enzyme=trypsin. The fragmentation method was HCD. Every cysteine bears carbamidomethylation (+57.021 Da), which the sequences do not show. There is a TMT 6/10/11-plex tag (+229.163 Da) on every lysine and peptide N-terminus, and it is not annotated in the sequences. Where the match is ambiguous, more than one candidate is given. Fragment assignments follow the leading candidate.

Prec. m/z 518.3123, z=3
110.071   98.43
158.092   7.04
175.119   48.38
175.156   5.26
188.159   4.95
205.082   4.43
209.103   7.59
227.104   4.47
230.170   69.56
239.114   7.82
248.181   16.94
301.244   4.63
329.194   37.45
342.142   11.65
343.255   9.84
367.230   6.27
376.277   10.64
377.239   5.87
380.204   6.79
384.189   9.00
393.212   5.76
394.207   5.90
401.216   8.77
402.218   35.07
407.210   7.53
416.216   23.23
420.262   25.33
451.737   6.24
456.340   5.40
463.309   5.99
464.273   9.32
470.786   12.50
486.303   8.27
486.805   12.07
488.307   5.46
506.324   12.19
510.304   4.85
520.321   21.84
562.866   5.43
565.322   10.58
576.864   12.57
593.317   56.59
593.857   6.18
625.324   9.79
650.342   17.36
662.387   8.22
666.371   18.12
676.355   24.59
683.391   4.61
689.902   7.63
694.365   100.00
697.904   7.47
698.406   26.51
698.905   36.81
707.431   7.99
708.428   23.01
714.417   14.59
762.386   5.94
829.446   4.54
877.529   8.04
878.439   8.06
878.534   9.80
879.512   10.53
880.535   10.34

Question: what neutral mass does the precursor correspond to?
1551.915 Da, i.e. (m/z − 1.00728) × 3.

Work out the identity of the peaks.
175.119 y1, 401.216 y3, 714.417 y6, 829.446 y7, 593.857 y8 2+, 367.230 b1, 420.262 b3 2+, 470.786 b4 2+, 520.321 b5 2+, 576.864 b6 2+, 158.092 y1-NH3, 384.189 y3-NH3, 110.071 imm H, 230.170 whole tag

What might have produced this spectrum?
HKDTVLPER (99%)

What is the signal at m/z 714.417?
m/z 714.417 = y6; the last 6 residues (TVLPER), charge 1+.

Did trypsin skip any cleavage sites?
Missed after K2; count 1.

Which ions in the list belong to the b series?
b1, b3, b4, b5 and b6.